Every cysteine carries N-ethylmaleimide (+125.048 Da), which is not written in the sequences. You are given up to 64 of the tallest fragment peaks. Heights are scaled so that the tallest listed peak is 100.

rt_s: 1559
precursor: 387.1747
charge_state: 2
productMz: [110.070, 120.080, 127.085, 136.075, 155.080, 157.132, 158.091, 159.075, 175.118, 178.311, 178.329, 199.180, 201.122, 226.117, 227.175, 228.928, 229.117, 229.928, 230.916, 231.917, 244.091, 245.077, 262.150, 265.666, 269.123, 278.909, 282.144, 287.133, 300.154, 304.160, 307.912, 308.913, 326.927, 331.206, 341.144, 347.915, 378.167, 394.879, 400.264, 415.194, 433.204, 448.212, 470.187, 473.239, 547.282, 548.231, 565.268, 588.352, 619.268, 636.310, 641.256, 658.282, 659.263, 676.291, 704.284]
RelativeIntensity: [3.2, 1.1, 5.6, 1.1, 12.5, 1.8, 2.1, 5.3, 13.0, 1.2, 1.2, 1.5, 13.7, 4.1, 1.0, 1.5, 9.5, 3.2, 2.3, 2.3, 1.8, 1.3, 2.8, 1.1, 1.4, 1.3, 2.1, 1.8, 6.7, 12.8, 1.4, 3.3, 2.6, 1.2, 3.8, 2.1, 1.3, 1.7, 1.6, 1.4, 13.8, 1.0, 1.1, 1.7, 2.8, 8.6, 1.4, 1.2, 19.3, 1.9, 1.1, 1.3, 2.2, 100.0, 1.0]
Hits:
- PGADEER (very high)
Mods: none
Chemical formula: C30H48N10O14
Precursor mass error: -0.4 ppm
Cleavages seen: 6 of 6
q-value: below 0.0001
Measured neutral mass: 772.335 Da
Specificity: one end was not made by the enzyme
Fragment matches: {"y1": 175.118, "y2": 304.160, "y3": 433.204, "y4": 548.231, "y5": 619.268, "y6": 676.291, "b2": 155.080, "b3": 226.117, "b4": 341.144, "b5": 470.187, "y1-NH3": 158.091, "y2-NH3": 287.133, "y3-H2O": 415.194, "y6-H2O": 658.282, "y6-NH3": 659.263, "a2": 127.085, "precursor-H2O^2+": 378.167, "int(GAD)": 244.091, "int(DE)": 245.077}

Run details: The study covers Yarrowia lipolytica and Rhodotorula toruloides. The sample: strain: IFO0880; material: cells; method: label-free data-dependent acquisition, Orbitrap Fusion Lumos. enzyme=trypsin. The method of fragmentation was HCD.